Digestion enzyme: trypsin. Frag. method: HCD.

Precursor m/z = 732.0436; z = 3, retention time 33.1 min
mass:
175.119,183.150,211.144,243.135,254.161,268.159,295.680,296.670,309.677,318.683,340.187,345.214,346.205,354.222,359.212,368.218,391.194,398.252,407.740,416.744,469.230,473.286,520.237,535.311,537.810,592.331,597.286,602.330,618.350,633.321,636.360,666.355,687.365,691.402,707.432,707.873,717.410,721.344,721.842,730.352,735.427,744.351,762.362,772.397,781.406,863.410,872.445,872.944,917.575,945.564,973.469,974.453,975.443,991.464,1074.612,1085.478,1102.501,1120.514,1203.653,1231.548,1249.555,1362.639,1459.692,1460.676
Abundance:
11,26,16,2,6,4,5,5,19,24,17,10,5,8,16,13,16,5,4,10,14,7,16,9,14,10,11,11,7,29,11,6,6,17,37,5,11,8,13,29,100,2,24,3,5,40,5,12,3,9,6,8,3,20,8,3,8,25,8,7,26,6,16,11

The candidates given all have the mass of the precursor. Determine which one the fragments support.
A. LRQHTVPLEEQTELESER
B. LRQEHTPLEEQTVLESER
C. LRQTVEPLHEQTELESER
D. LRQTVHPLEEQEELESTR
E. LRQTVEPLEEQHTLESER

Answer: A
b and y ions matched to peaks: 28 for A, 6 for B, 15 for C, 19 for D and 6 for E.

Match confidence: 99%
Assignments: 175.119 = y1, 391.194 = y3, 520.237 = y4, 633.321 = y5, 762.362 = y6, 863.410 = y7, 991.464 = y8, 1120.514 = y9, 1249.555 = y10, 1362.639 = y11, 1459.692 = y12, 730.352 = y12(2+), 398.252 = b3, 535.311 = b4, 268.159 = b4(2+), 636.360 = b5, 318.683 = b5(2+), 735.427 = b6, 368.218 = b6(2+), 416.744 = b7(2+), 945.564 = b8, 473.286 = b8(2+), 1074.612 = b9, 537.810 = b9(2+), 1203.653 = b10, 602.330 = b10(2+), 666.355 = b11(2+), 781.406 = b13(2+), 744.351 = y6-18, 973.469 = y8-18, 974.453 = y8-17, 1102.501 = y9-18, 1231.548 = y10-18, 721.344 = y12-18(2+), 721.842 = y12-17(2+), 618.350 = b5-18, 309.677 = b5-18(2+), 359.212 = b6-18(2+), 407.740 = b7-18(2+), 707.873 = b12-18(2+), 772.397 = b13-18(2+), 707.432 = a6, 917.575 = a8, 183.150 = PL-28 internal, 211.144 = PL internal, 243.135 = LE internal, 340.187 = PLE internal, 469.230 = PLEE internal, 597.286 = PLEEQ internal